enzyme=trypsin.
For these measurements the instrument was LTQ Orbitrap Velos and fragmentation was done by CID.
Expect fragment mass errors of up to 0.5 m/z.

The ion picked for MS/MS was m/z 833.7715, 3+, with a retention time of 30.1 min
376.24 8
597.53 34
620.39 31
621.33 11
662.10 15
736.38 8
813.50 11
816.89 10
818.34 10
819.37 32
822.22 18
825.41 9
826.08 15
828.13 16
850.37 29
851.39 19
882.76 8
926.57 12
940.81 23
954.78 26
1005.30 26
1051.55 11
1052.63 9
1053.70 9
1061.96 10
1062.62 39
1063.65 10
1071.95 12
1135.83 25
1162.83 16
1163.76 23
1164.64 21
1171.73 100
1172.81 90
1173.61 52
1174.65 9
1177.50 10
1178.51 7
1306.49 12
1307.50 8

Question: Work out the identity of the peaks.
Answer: 376.24 [y1 +K(+229.16)], 620.39 [y3 +PF], 1051.55 [y7], 597.53 [y9²⁺ +AA], 662.10 [y10²⁺ +E], 825.41 [y13²⁺ +PTE], 882.76 [y14²⁺ +N], 954.78 [y16²⁺ +GS], 1005.30 [y17²⁺ +T], 1061.96 [y18²⁺ +N], 736.38 [b5], 850.37 [b6 +N], 1177.50 [b9 +PTE], 1306.49 [b10 +E], 819.37 [b14²⁺], 940.81 [b16²⁺ +SR], 621.33 [y3+i], 851.39 [b6+i], 1052.63 [y7+i], 1178.51 [b9+i], 1307.50 [b10+i]

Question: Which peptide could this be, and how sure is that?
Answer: (+229.16)-FNTGSNPTEEAATSSRPFK(+229.16) [0.99]

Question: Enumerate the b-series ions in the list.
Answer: b5, b6, b9, b10, b14 and b16.

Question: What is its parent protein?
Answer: FYN-binding protein 1 (Fyb1, O35601), residues 4 to 22.

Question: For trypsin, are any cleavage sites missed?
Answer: The peptide contains none.